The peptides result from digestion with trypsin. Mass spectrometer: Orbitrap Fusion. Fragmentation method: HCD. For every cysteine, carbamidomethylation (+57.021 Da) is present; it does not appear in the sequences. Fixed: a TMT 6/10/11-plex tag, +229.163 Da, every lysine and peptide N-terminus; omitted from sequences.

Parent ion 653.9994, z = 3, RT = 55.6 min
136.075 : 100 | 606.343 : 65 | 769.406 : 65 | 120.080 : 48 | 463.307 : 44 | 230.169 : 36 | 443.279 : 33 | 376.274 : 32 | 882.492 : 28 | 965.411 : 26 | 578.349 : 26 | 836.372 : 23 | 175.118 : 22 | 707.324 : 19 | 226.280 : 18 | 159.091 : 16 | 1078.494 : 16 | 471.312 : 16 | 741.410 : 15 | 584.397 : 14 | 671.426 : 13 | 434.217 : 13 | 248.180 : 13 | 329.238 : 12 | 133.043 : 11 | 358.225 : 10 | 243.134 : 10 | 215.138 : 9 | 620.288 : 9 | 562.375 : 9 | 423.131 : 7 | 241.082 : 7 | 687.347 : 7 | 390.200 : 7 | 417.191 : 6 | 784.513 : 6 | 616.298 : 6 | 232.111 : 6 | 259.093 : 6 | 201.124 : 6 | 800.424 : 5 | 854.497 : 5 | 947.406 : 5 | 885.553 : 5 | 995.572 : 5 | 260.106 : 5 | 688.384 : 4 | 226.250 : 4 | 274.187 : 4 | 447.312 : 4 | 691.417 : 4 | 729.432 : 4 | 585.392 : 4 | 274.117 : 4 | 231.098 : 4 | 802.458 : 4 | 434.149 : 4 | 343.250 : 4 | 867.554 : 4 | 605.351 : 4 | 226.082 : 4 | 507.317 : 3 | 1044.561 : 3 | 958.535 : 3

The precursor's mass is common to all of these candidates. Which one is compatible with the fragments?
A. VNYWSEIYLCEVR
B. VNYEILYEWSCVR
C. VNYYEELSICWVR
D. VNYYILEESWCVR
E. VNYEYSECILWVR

Best fit: D
In terms of matched b and y ions, the counts are 5 for A, 8 for B, 7 for C, 14 for D and 5 for E.

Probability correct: 99%
Peaks accounted for: Y immonium 136.075, b3 606.343, b4 769.406, intact tag 230.169, b2 443.279, b5 882.492, y7 965.411, a3 578.349, y6 836.372, y1 175.118, y5 707.324, W immonium 159.091, y8 1078.494, a4 741.410, y3 434.217, b1 329.238, C(cam) immonium 133.043, int LE 243.134, int LE-CO 215.138, y4 620.288, int EE-H2O 241.082, y3-NH3 417.191, int CV-CO 232.111, int EE 259.093, a5 854.497, y7-H2O 947.406, b6 995.572, int CV 260.106, y2 274.187, int SW 274.117, int EE-CO 231.098, int SWC 434.149